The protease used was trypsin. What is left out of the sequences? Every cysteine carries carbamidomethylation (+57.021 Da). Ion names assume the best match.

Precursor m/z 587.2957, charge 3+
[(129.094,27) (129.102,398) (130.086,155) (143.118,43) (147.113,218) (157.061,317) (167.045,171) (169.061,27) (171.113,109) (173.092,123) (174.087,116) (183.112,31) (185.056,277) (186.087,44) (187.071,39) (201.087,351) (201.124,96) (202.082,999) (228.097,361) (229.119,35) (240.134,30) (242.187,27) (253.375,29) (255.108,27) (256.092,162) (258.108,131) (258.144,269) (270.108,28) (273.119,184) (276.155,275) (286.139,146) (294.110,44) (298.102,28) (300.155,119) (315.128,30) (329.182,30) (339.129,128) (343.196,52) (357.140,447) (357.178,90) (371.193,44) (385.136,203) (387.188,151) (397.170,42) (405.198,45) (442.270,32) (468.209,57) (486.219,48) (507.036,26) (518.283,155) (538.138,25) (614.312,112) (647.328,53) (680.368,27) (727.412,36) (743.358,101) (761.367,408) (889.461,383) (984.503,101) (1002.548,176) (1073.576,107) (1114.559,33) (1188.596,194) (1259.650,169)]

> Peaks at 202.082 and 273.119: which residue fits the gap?
The gap is 71.037, which matches alanine (A), residue mass 71.037.

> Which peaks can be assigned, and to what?
y1 at 147.113; y2 at 276.155; y3 at 405.198; y4 at 518.283; y5 at 647.328; y6 at 761.367; y7 at 889.461; y8 at 1002.548; y9 at 1073.576; y11 at 1259.650; b2 at 202.082; b3 at 273.119; y1-H2O at 129.102; y1-NH3 at 130.086; y2-H2O at 258.144; y3-H2O at 387.188; y6-H2O at 743.358; b2-NH3 at 185.056; b3-H2O at 255.108; b3-NH3 at 256.092; b4-NH3 at 385.136; a2 at 174.087; internal VA-CO at 143.118; internal VA at 171.113; internal AE-CO at 173.092; internal NA at 186.087; internal AD at 187.071; internal AE at 201.087; internal EV-CO at 201.124; internal EV at 229.119; internal LK at 242.187; internal ADA at 258.108; internal VAD at 286.139; internal AEV at 300.155; internal NAE at 315.128; internal NEL at 357.178; internal AEVA at 371.193; internal NELE at 486.219

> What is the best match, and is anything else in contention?
SNAEVADALKNELEEK (prob. 0.99)

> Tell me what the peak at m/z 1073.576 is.
It is y9 at m/z 1073.576: the last 9 residues (ALKNELEEK), charge 1+.

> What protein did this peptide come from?
3-oxoacyl-[acyl-carrier-protein] reductase (BB451_05060, A0AB73QD14, Helicobacter pylori), residues 38 to 53 (not unique: other genes encoding it, 16).

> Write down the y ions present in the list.
y1, y2, y3, y4, y5, y6, y7, y8, y9 and y11.